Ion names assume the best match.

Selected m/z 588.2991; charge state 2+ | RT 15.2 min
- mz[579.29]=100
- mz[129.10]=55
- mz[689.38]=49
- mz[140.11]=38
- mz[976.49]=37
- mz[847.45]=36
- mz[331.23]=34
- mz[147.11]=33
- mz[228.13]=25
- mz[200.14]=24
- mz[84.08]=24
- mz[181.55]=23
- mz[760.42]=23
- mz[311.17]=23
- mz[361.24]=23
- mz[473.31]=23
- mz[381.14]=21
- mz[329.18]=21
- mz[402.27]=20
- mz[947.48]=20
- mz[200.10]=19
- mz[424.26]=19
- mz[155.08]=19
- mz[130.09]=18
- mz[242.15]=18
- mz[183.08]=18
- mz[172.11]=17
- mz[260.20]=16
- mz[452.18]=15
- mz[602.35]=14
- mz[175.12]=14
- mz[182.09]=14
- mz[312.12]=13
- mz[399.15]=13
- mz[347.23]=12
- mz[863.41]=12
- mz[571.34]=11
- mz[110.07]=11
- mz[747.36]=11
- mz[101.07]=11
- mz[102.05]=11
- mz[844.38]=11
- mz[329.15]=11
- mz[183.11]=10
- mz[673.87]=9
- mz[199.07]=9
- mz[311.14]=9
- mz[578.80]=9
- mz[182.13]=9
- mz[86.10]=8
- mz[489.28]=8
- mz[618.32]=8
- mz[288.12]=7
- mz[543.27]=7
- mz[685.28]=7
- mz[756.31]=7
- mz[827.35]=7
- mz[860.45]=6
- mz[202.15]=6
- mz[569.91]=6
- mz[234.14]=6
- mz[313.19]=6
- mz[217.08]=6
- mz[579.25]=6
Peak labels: 147.11 [y1 +K]; 331.23 [y2 +K(prop)]; 402.27 [y3 +A]; 473.31 [y4 +A]; 602.35 [y5 +E]; 689.38 [y6 +S]; 760.42 [y7 +A]; 847.45 [y8 +S]; 976.49 [y9 +E]; 200.10 [b2 +QA]; 329.15 [b3 +E]; 129.10 [y1-H2O]; 130.09 [y1-NH3]; 182.09 [b2-H2O]; 183.08 [b2-NH3]; 311.14 [b3-H2O]; 312.12 [b3-NH3]; 399.15 [b4-NH3]; 685.28 [b7-H2O]; 756.31 [b8-H2O]; 827.35 [b9-H2O]; 101.07 [a1]; 172.11 [a2]; 579.29 [precursor-H2O²⁺]; 199.07 [ES-H2O internal]; 217.08 [ES internal]; 288.12 [AES internal]; 84.08 [imm K-NH3]; 102.05 [imm E]
Call: QAESASEAAK(prop)K
How sure: 0.90
PTMs: propionylation on K10 | Calculated mass: 1174.5830 Da | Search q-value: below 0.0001 | Organism: Homo sapiens

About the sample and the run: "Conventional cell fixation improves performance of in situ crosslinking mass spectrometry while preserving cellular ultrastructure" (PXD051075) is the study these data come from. Species in the dataset: Escherichia coli and Homo sapiens. Peptides were generated by digestion with trypsin. Spectra were acquired by HCD fragmentation; the instrument was Orbitrap Eclipse.